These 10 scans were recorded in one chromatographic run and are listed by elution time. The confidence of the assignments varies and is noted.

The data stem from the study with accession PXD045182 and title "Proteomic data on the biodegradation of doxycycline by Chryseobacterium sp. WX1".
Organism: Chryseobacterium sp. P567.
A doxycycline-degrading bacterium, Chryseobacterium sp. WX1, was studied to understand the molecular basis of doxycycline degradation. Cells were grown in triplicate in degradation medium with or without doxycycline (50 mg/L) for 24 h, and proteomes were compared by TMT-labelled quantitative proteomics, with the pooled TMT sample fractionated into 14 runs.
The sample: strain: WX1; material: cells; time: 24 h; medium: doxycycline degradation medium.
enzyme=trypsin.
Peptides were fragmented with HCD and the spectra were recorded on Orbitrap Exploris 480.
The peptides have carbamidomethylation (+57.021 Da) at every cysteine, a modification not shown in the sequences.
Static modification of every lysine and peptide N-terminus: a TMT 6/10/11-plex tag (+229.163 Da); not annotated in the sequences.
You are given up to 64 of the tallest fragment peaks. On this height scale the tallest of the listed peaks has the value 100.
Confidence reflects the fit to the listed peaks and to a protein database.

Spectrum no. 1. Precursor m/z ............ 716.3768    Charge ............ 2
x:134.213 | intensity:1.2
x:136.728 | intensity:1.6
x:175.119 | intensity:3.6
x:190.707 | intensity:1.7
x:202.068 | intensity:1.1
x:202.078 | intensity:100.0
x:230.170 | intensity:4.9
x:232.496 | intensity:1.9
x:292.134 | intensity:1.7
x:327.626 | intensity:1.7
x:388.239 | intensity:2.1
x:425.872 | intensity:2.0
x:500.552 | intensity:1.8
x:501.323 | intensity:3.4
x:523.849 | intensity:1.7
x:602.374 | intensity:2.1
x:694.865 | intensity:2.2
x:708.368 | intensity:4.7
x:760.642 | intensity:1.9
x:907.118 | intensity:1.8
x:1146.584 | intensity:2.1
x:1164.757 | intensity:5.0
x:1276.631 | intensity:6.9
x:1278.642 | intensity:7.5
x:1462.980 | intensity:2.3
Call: unidentified
Observed mass: 1430.739 Da

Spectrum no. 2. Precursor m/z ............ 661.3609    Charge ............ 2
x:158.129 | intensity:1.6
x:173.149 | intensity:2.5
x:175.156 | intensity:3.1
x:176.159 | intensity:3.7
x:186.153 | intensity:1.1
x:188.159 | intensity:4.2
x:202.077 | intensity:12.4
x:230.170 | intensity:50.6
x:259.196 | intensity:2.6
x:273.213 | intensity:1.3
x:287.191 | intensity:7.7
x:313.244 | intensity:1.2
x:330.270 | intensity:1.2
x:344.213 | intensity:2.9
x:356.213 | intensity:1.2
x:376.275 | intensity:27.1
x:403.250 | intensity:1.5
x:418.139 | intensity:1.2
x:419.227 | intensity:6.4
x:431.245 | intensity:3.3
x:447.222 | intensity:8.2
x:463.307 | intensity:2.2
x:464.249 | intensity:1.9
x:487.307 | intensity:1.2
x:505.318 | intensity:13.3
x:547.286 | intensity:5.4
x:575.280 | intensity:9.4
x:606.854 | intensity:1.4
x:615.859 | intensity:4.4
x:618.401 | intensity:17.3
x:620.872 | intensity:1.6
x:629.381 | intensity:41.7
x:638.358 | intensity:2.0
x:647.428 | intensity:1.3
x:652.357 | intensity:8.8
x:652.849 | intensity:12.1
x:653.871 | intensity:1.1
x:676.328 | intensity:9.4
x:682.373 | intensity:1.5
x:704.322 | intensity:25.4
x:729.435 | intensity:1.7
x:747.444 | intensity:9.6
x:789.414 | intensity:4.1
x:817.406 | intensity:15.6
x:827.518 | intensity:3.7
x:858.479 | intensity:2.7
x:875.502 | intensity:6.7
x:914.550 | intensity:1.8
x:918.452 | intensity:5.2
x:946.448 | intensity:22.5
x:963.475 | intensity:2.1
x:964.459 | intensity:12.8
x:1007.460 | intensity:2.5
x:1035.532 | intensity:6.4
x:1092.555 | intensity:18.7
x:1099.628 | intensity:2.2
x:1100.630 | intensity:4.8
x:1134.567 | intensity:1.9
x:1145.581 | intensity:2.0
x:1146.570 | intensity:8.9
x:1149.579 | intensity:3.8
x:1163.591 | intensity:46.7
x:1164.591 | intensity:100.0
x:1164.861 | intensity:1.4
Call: GCQELEK
Confidence in the match: 0.95
Also possible: none found
Observed mass: 1320.707 Da
Labelled peaks: 230.17 tag ion; 259.20 a1; 287.19 b1; 376.28 y1; 418.14 int(CQE); 419.23 a2; 447.22 b2; 487.31 y2-H2O; 505.32 y2; 547.29 a3; 575.28 b3; 618.40 y3; 652.36 precursor-H2O++; 652.85 precursor-NH3++; 676.33 a4; 704.32 b4; 729.44 y4-H2O; 747.44 y4; 789.41 a5; 817.41 b5; 858.48 y5-NH3; 875.50 y5; 918.45 a6; 946.45 b6; 1035.53 y6

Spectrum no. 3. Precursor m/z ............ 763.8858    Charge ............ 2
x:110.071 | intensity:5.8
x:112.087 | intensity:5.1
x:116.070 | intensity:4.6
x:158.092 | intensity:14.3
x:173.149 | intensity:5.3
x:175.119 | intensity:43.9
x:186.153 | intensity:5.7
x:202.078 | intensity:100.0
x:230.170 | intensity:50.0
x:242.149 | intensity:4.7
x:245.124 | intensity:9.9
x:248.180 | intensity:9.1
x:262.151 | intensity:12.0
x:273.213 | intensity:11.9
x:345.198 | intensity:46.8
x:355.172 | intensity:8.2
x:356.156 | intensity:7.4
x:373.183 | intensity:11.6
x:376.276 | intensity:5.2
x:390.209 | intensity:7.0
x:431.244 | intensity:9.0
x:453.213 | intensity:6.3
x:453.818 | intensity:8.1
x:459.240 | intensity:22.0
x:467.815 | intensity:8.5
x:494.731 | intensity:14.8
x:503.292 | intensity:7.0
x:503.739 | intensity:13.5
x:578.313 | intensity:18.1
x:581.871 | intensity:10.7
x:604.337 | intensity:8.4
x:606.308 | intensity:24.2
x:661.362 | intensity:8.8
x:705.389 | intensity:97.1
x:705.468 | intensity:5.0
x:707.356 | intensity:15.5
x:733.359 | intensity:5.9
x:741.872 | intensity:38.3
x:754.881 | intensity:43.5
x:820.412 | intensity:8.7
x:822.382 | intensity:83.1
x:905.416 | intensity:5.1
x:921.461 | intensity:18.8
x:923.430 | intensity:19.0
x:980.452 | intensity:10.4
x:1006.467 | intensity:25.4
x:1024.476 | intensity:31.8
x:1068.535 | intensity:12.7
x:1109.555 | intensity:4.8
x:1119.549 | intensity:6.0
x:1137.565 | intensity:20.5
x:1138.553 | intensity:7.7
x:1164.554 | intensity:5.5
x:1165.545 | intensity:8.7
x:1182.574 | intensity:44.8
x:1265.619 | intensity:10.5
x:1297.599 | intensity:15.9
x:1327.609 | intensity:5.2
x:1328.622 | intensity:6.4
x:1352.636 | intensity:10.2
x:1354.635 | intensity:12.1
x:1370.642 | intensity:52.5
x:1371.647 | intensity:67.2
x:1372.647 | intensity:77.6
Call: DNFTDTTLQSR
Confidence in the match: 0.99
Also possible: none found
Observed mass: 1525.757 Da
Labelled peaks: 112.09 imm(R-NH3); 158.09 y1-NH3; 175.12 y1; 230.17 tag ion; 242.15 int(LQ); 245.12 y2-NH3; 262.15 y2; 345.20 b1; 373.18 y3-NH3; 390.21 y3; 431.24 a2; 459.24 b2; 503.29 y4; 578.31 a3; 604.34 y5; 606.31 b3; 705.39 y6; 707.36 b4; 754.88 precursor-H2O++; 820.41 y7; 822.38 b5; 905.42 b6-H2O; 921.46 y8; 923.43 b6; 1006.47 b7-H2O; 1024.48 b7; 1068.54 y9; 1119.55 b8-H2O; 1137.57 b8; 1164.55 y10-H2O; 1165.55 y10-NH3; 1182.57 y10; 1265.62 b9

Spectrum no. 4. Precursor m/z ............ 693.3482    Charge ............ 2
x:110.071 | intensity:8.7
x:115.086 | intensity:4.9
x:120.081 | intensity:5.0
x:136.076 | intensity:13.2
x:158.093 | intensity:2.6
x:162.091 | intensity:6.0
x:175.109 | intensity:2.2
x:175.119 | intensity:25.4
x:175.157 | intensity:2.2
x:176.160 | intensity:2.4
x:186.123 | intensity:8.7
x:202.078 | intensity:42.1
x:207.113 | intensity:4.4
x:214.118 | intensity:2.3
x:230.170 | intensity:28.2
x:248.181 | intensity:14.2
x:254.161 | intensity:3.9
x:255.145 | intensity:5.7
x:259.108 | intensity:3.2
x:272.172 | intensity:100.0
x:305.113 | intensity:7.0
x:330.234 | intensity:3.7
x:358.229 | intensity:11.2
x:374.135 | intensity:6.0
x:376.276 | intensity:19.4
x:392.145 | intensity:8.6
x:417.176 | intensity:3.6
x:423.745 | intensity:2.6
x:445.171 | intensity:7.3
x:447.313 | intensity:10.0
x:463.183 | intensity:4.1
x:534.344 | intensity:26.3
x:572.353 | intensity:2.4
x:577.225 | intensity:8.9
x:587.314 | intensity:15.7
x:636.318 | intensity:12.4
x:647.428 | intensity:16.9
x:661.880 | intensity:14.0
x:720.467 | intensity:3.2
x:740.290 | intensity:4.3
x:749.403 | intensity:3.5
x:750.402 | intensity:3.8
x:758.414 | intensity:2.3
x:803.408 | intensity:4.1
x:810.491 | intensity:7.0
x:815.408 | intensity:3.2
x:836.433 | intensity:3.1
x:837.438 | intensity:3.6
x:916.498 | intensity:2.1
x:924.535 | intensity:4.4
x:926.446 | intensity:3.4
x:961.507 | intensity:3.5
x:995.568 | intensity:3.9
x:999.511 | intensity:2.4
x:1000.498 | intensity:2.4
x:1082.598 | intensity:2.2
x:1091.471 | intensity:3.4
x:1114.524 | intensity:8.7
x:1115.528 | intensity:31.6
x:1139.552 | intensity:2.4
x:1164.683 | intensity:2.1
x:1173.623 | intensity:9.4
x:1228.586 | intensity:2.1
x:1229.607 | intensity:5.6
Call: QYDLSYDPR
Confidence in the match: 0.90
Also possible: none found
Observed mass: 1384.682 Da
Labelled peaks: 136.08 imm(Y); 158.09 y1-NH3; 175.12 y1; 230.17 tag ion; 254.16 y2-H2O; 255.15 y2-NH3; 272.17 y2; 330.23 a1; 358.23 b1; 463.18 int(SYDP); 636.32 b3; 749.40 b4; 836.43 b5; 1114.52 b7

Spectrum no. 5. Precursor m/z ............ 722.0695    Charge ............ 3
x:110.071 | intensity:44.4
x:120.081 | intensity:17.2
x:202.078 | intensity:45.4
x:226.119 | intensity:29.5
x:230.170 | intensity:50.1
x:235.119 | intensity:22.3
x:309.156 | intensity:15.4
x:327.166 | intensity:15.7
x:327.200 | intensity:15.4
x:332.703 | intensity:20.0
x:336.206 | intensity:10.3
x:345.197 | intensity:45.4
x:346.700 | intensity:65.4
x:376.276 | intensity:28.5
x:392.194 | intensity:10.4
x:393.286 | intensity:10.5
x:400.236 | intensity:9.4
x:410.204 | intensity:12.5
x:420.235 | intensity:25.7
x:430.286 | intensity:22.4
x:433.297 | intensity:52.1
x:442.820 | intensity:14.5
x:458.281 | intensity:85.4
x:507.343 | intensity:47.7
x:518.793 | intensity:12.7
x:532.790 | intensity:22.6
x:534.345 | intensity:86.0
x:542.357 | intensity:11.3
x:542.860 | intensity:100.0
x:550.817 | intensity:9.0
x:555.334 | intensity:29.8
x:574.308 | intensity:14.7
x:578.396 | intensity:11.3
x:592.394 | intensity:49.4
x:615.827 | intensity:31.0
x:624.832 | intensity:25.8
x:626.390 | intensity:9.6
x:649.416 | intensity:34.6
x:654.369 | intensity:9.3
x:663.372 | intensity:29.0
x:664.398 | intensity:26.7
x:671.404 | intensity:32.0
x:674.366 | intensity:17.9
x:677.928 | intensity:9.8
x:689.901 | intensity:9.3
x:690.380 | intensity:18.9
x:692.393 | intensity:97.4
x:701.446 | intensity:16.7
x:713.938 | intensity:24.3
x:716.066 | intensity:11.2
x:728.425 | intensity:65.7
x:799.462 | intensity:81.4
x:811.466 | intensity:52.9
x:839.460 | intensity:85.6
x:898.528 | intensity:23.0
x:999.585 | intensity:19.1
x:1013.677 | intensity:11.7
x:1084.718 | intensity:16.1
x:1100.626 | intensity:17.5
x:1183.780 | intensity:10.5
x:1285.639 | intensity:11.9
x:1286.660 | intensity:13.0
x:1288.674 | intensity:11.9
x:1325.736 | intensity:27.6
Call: DIPHFPQTTVAGHTGK
Confidence in the match: 0.99
Also possible: none found
Observed mass: 2163.187 Da
Labelled peaks: 110.07 imm(H); 120.08 imm(F); 226.12 int(PQ); 230.17 tag ion; 235.12 int(PH); 309.16 int(PQT-H2O); 327.17 int(PQT); 327.20 y4-H2O++; 336.21 y4++; 345.20 b1; 346.70 b4++; 376.28 y1; 400.24 y6++; 420.24 b5++; 430.29 a2; 433.30 y2; 458.28 b2; 532.79 b7++; 534.35 y3; 550.82 y9++; 555.33 b3; 574.31 b8-H2O++; 624.83 b9-H2O++; 663.37 y11++; 664.40 a4; 671.40 y4; 674.37 b10-H2O++; 692.39 b4; 716.07 precursor-H2O+++; 728.43 y5; 799.46 y6; 811.47 a5; 839.46 b5; 898.53 y7; 999.59 y8; 1100.63 y9; 1325.74 y11

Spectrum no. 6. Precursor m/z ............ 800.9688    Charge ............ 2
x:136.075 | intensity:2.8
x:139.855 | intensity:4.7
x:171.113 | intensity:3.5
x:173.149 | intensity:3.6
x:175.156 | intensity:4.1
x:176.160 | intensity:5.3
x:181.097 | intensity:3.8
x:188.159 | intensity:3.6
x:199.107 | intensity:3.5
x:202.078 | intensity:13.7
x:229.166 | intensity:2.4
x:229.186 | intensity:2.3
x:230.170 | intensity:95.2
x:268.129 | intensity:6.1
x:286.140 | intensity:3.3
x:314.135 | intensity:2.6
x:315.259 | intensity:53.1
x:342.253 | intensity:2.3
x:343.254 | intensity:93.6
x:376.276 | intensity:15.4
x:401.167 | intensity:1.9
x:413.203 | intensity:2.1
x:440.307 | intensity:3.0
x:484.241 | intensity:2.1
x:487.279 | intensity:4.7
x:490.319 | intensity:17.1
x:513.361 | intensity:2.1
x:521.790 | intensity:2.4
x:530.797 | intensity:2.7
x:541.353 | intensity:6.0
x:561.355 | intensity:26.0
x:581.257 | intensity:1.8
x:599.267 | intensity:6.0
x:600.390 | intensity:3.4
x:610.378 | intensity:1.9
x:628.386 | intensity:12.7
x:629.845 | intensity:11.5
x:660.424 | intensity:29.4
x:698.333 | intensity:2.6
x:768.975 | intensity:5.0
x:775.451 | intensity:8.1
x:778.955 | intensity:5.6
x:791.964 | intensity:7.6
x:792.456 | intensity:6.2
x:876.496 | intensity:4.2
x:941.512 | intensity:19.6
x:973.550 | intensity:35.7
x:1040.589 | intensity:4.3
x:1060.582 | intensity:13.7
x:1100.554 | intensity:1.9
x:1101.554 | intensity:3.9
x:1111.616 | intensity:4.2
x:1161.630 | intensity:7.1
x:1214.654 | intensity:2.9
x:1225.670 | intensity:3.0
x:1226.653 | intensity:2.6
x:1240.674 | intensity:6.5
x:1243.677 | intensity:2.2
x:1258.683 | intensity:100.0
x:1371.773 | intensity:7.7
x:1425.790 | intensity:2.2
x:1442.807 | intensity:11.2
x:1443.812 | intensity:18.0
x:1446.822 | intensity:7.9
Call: LPTSPTDVANK
Confidence in the match: 0.99
Also possible: none found
Observed mass: 1599.923 Da
Labelled peaks: 171.11 int(VA); 181.10 int(PT-H2O); 199.11 int(PT); 230.17 tag ion; 268.13 int(PTS-H2O); 286.14 int(PTS); 314.14 int(PTD); 315.26 a1; 343.25 b1; 376.28 y1; 401.17 int(SPTD); 413.20 int(PTDV); 440.31 b2; 484.24 int(PTSPT); 487.28 y7++; 490.32 y2; 513.36 a3; 521.79 y8-H2O++; 530.80 y8++; 541.35 b3; 561.36 y3; 599.27 int(PTSPTD); 600.39 a4; 610.38 b4-H2O; 628.39 b4; 629.85 y10++; 660.42 y4; 775.45 y5; 791.96 precursor-H2O++; 792.46 precursor-NH3++; 876.50 y6; 941.51 b7; 973.55 y7; 1040.59 b8; 1060.58 y8; 1111.62 b9; 1161.63 y9; 1225.67 b10; 1240.67 y10-H2O; 1258.68 y10

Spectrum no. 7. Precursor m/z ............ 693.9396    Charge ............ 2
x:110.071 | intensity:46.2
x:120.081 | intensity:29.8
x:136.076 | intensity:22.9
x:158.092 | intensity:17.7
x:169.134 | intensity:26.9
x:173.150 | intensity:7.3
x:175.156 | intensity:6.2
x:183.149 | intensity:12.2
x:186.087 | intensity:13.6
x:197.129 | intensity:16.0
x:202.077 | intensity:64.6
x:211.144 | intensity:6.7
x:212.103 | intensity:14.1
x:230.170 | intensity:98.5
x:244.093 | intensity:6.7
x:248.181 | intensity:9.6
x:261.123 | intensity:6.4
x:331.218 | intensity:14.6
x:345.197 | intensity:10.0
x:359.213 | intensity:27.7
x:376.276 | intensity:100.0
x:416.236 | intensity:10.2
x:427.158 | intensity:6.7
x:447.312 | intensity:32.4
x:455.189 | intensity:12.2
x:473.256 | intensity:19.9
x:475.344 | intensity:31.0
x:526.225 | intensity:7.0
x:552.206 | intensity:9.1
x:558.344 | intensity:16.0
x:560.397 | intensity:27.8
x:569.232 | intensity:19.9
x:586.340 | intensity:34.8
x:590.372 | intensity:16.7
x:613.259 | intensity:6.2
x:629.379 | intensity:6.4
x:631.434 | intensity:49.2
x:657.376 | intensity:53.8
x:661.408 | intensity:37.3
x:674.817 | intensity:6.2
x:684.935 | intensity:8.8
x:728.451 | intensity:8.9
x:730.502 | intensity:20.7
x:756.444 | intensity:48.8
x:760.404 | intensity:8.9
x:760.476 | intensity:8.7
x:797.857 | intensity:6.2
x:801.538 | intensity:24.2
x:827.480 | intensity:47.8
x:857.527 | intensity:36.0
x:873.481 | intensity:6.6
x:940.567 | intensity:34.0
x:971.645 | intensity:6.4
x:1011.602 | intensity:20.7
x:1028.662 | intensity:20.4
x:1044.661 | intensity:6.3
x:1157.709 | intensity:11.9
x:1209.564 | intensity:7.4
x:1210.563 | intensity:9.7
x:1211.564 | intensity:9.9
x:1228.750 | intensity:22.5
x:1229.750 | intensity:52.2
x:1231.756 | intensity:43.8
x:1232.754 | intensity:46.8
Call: EGGLAVALAK
Confidence in the match: 0.99
Also possible: none found
Observed mass: 1385.865 Da
Labelled peaks: 230.17 tag ion; 331.22 a1; 359.21 b1; 376.28 y1; 416.24 b2; 447.31 y2; 473.26 b3; 558.34 a4; 560.40 y3; 586.34 b4; 629.38 a5; 631.43 y4; 657.38 b5; 684.94 precursor-H2O++; 728.45 a6; 730.50 y5; 756.44 b6; 801.54 y6; 827.48 b7; 940.57 b8; 971.65 y8; 1011.60 b9; 1028.66 y9

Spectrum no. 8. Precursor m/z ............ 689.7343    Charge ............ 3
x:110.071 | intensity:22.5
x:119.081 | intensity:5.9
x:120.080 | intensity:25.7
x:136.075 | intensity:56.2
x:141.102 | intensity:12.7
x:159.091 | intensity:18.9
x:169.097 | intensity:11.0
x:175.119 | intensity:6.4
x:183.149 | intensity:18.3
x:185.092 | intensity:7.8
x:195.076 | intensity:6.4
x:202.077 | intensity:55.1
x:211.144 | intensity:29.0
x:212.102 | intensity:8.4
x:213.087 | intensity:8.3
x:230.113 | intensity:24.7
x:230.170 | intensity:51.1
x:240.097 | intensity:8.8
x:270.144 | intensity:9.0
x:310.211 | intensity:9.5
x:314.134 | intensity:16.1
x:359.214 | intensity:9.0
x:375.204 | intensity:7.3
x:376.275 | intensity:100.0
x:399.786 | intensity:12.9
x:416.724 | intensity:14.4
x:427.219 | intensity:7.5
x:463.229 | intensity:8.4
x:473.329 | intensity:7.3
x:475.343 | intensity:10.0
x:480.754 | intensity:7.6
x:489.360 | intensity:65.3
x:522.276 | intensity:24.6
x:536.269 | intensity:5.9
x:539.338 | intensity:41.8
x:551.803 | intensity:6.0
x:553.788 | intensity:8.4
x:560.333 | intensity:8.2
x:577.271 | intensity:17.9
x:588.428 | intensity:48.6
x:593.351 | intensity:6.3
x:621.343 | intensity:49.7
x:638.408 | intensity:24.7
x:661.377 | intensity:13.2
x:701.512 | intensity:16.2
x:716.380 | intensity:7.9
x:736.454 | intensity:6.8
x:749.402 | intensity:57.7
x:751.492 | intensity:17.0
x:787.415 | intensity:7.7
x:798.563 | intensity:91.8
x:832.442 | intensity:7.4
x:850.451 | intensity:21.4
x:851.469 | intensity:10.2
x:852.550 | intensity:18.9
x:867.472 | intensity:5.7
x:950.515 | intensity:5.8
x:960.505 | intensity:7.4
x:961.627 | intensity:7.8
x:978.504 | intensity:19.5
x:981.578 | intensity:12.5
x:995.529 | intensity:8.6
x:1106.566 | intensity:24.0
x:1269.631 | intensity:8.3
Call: EYVQTQQYPLVIK
Confidence in the match: 0.99
Also possible: none found
Observed mass: 2066.181 Da
Labelled peaks: 136.08 imm(Y); 183.15 int(PL-CO); 211.14 int(PL); 212.10 int(QT-H2O); 230.11 int(QT); 230.17 tag ion; 310.21 int(PLV); 359.21 b1; 376.28 y1; 399.79 y5++; 489.36 y2; 522.28 b2; 588.43 y3; 593.35 a3; 621.34 b3; 701.51 y4; 749.40 b4; 798.56 y5; 832.44 b5-H2O; 850.45 b5; 950.52 a6; 960.51 b6-H2O; 961.63 y6; 978.50 b6; 1106.57 b7; 1269.63 b8

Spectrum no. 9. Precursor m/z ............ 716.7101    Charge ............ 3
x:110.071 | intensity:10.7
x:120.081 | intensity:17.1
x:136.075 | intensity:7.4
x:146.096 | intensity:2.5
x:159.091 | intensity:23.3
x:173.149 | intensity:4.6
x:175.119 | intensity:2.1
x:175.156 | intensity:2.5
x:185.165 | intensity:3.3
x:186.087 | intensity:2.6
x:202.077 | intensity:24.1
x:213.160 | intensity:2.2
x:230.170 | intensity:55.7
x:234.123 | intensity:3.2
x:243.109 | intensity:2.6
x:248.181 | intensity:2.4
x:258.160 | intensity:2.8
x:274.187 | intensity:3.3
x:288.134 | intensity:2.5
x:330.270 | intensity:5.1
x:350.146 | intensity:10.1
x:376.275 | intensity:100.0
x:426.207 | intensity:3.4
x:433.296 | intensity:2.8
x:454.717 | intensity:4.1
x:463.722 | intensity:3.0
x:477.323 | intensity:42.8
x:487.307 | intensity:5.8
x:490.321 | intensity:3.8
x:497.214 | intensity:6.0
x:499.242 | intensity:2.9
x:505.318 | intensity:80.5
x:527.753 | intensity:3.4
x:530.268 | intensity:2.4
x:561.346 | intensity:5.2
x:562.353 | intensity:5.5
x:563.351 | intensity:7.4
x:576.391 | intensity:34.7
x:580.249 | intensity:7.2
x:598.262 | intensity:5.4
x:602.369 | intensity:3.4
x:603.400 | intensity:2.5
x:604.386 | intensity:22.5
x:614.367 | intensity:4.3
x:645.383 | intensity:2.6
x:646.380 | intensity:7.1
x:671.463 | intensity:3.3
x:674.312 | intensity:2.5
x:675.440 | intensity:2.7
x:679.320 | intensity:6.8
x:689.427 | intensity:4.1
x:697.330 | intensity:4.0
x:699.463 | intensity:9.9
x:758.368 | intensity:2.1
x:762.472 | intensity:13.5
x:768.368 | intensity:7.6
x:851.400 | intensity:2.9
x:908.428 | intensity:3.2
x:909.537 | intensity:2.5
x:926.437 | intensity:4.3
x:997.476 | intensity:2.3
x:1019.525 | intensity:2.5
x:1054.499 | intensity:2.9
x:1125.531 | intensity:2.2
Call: unidentified
Observed mass: 2147.108 Da

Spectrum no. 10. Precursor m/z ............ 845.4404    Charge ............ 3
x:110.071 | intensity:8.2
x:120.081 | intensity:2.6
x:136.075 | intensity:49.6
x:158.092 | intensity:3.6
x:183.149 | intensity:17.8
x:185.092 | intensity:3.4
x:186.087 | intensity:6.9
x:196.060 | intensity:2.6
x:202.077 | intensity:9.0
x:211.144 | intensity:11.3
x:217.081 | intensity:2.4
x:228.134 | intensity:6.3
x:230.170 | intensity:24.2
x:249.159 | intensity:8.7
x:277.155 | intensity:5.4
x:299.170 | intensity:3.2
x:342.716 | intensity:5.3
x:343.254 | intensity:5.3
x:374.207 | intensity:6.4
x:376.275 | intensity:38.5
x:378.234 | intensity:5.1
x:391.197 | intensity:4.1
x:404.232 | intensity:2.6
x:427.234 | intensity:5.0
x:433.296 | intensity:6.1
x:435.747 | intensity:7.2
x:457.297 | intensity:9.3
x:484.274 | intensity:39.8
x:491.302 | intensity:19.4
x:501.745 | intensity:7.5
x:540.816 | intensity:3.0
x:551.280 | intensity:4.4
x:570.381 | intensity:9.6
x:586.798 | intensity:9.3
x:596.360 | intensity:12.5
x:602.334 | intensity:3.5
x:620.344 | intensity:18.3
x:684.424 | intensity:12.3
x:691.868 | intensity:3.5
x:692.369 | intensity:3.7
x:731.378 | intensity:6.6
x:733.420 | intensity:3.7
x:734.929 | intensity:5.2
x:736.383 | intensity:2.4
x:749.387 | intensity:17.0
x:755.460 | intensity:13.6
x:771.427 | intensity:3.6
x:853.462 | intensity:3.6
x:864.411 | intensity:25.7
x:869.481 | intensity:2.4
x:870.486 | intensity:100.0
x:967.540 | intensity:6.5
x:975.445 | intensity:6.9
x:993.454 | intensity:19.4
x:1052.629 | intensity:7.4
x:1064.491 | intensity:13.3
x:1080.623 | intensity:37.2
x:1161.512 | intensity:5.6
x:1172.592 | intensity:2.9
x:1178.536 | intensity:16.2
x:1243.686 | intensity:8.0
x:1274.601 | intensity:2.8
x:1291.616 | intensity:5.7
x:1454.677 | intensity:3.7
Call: INLNADPIYLNAEDEEDK
Confidence in the match: 0.99
Also possible: none found
Observed mass: 2533.299 Da
Labelled peaks: 136.08 imm(Y); 158.09 int(NA-CO); 183.15 int(PI-CO); 186.09 int(NA); 211.14 int(PI); 228.13 int(NL); 230.17 tag ion; 249.16 int(IY-CO); 277.16 int(IY); 299.17 int(LNA); 343.25 b1; 374.21 int(PIY); 376.28 y1; 391.20 int(YLN); 457.30 b2; 491.30 y2; 570.38 b3; 602.33 y3-H2O; 620.34 y3; 684.42 b4; 731.38 y4-H2O; 749.39 y4; 755.46 b5; 853.46 b6-NH3; 864.41 y5; 870.49 b6; 967.54 b7; 975.45 y6-H2O; 993.45 y6; 1052.63 a8; 1064.49 y7; 1080.62 b8; 1161.51 y8-NH3; 1178.54 y8; 1243.69 b9; 1274.60 y9-NH3; 1291.62 y9; 1454.68 y10